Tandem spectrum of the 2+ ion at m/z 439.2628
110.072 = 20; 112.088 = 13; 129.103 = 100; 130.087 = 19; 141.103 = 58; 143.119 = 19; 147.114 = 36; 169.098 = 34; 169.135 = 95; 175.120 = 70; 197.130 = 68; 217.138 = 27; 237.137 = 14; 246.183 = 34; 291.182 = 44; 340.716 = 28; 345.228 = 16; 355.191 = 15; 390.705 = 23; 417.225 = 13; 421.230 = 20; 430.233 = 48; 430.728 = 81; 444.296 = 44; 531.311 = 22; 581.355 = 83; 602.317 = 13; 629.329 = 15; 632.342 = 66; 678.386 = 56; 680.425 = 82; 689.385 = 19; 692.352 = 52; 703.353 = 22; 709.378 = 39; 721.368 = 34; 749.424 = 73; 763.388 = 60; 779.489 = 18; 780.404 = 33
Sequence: KAFGVEVK (very strong, 99%)
Formula: C41H68N10O11
Calculated mass: 876.5069 Da
Precursor mass error: +4.7 ppm
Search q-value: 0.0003
Observed mass: 876.511 Da
Ions assigned:
129.103: y1-H2O
130.087: y1-NH3
147.114: y1
246.183: y2
531.311: y5
632.342: b6
678.386: y6
749.424: y7

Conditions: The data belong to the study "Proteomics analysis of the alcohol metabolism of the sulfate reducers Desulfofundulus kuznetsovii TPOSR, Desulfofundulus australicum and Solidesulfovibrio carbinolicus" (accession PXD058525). Experimental condition: material: cells; genotype: wild type; treatment: electron donor: ethanol; dose: 20 mM; medium: sulfate basal medium with cobalt and vitamin B12; time: mid-exponential phase. Protease for the digest: trypsin. Fragmentation was carried out by HCD, with Orbitrap Exploris 480 as the instrument.